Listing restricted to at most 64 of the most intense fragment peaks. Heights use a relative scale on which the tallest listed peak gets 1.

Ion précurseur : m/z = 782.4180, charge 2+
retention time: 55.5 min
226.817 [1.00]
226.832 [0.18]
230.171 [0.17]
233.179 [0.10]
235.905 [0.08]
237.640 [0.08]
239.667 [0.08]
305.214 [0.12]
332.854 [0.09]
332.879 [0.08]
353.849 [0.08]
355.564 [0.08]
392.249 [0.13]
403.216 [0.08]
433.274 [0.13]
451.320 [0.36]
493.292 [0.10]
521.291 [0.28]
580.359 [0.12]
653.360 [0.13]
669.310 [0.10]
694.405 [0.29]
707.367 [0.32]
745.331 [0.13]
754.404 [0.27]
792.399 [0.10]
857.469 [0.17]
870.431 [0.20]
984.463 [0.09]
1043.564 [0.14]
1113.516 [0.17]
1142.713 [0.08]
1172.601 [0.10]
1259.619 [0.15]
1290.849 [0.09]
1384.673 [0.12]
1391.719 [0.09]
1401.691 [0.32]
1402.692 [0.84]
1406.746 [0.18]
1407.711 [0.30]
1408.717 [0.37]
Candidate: (+304.21)-SEWYNEK(+304.21)
How sure: 0.99
Mods: a TMTpro tag on the N-terminus and a TMTpro tag on K7; Calculated monoisotopic mass: 1562.8226 Da; Matched intensity: 32%; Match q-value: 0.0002; Neutral mass: 1562.821 Da
Peak identities:
226.817 [1.00] (?)
226.832 [0.18] (?)
230.171 [0.17] (?)
233.179 [0.10] (?)
235.905 [0.08] (?)
237.640 [0.08] (?)
239.667 [0.08] (?)
305.214 [0.12] (intact tag)
332.854 [0.09] (?)
332.879 [0.08] (?)
353.849 [0.08] (?)
355.564 [0.08] (?)
392.249 [0.13] (b1)
403.216 [0.08] (?)
433.274 [0.13] (?)
451.320 [0.36] (y1)
493.292 [0.10] (a2)
521.291 [0.28] (b2)
580.359 [0.12] (y2)
653.360 [0.13] (?)
669.310 [0.10] (?)
694.405 [0.29] (y3)
707.367 [0.32] (b3)
745.331 [0.13] (?)
754.404 [0.27] (?)
792.399 [0.10] (?)
857.469 [0.17] (y4)
870.431 [0.20] (b4)
984.463 [0.09] (b5)
1043.564 [0.14] (y5)
1113.516 [0.17] (b6)
1142.713 [0.08] (?)
1172.601 [0.10] (y6)
1259.619 [0.15] (?)
1290.849 [0.09] (?)
1384.673 [0.12] (?)
1391.719 [0.09] (?)
1401.691 [0.32] (?)
1402.692 [0.84] (?)
1406.746 [0.18] (?)
1407.711 [0.30] (?)
1408.717 [0.37] (?)

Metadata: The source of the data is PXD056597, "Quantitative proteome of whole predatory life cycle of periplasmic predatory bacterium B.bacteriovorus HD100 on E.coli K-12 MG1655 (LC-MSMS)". The sample comes from Bdellovibrio bacteriovorus HD100. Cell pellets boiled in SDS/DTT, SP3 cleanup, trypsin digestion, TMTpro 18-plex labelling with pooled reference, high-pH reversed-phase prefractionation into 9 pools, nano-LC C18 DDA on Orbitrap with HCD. Conditions of this sample: strain: HD100 and K-12 MG1655; material: cell pellet; genotype: wild type; medium: Ca/HEPES buffer. Protease for the digest: trypsin. The data come from Orbitrap Fusion Lumos.